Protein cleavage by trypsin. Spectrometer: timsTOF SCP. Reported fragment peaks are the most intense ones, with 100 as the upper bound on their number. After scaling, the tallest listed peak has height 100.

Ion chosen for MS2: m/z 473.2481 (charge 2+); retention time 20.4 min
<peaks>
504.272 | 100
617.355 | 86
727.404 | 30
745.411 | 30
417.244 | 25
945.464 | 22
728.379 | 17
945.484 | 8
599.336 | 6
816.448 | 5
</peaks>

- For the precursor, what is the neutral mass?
  It is 944.482 Da, since (m/z − 1.00728) × 2 gives that value.

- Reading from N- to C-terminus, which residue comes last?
  That is arginine (R).

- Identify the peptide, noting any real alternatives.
  EAQLSELR
Reliability: near certain, 99%

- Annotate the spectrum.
  y3 417.244
y4 504.272
y5 617.355
y6-H2O 727.404
y6-NH3 728.379
y6 745.411
y7 816.448
p 945.484

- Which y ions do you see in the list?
  y3, y4, y5, y6 and y7.

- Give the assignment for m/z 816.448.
  At m/z 816.448: y7, corresponding to the last 7 residues (AQLSELR), charge 1+.

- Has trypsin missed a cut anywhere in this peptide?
  There are none.